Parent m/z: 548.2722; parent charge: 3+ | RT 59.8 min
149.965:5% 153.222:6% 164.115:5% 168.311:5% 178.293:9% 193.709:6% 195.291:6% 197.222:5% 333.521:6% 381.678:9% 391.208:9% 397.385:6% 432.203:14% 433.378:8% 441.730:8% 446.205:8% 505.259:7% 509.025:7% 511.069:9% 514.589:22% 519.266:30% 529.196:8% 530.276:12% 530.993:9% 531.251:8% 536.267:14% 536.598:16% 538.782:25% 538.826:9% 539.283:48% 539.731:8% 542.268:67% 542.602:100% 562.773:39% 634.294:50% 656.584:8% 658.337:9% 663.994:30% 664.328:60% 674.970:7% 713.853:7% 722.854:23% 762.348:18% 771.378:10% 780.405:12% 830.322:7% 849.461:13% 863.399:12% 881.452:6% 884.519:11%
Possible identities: {"TPMLHSLTQDGTWR": "more likely than not, 80%"}
Measured neutral mass: 1641.795 Da
Peak annotations: y6(2+) at 381.678, y7(2+) at 432.203, b9(2+) at 505.259, y13(3+) at 514.589, y4 at 519.266, p-H2O(3+) at 542.268, p-H2O(3+)+i at 542.602, b10(2+) at 562.773, y5 at 634.294, y12-H2O(2+) at 713.853, y12(2+) at 722.854, y6 at 762.348, y13(2+) at 771.378, b7 at 780.405, y7 at 863.399, b8 at 881.452

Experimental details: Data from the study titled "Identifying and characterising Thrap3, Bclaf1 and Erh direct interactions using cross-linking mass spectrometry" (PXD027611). Sampled organism(s): Mus musculus. The sample: strain: mouse embryonic stem cells; material: nuclear extract; treatment: DSSO cross-linking; extract: anti-ARID1A immunoprecipitation, high-pH reversed-phase fractionated. The proteins were cleaved with trypsin. Instrument and fragmentation method: Orbitrap Fusion Lumos, CID.